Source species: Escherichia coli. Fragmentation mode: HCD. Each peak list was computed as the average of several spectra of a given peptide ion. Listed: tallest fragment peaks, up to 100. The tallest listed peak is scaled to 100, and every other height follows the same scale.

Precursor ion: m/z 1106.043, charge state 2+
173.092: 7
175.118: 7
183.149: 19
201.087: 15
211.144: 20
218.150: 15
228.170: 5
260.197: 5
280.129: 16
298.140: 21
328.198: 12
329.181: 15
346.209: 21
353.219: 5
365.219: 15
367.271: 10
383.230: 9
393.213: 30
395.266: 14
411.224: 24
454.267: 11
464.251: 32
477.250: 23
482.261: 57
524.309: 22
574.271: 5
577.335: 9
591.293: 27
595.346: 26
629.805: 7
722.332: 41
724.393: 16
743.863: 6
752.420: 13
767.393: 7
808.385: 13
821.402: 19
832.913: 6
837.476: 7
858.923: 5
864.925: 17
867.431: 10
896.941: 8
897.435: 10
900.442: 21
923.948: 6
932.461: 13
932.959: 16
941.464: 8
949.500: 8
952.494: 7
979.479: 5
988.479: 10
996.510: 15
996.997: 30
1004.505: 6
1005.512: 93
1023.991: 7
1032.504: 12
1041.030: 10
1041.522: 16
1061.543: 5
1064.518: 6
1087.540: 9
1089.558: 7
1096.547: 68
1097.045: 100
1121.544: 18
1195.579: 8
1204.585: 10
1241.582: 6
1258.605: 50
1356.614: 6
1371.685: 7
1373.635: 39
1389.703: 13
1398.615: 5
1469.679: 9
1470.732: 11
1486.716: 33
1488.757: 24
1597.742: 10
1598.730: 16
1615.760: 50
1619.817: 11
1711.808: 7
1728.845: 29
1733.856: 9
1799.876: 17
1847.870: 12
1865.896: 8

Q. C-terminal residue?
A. It is lysine (K).

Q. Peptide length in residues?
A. Peptide length = 19 residues.

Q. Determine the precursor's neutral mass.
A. 2210.071 Da [(m/z − 1.00728) × 2].

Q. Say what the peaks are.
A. 218.15 y2 | 346.21 y3 | 477.25 y4 | 591.29 y5 | 722.33 y6 | 821.40 y7 | 1041.52 y18++ | 201.09 b2 | 298.14 b3 | 411.22 b4 | 482.26 b5 | 595.35 b6 | 724.39 b7 | 837.48 b8 | 952.49 b9 | 1089.56 b10 | 1204.59 b11 | 328.20 y3-H2O | 329.18 y3-NH3 | 574.27 y5-NH3 | 1241.58 y10-H2O | 1356.61 y11-H2O | 1469.68 y12-H2O | 1598.73 y13-H2O | 1711.81 y14-H2O | 997.00 y17-H2O++ | 280.13 b3-H2O | 393.21 b4-H2O | 464.25 b5-H2O | 577.34 b6-H2O | 858.92 b15-H2O++ | 1847.87 b16-H2O | 1023.99 b18-H2O++ | 173.09 a2 | 383.23 a4 | 454.27 a5 | 1097.05 parent-H2O++ | 183.15 int PL-CO | 211.14 int PL | 353.22 int APLA | 395.27 int PLAI | 524.31 int PLAIE

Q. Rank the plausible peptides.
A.
  EAPLAIELDHDK[Carboxymethyl]VMNMQAK (99%)

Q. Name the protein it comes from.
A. Large ribosomal subunit protein bL25 (rplY, P68919), residues 35 to 53.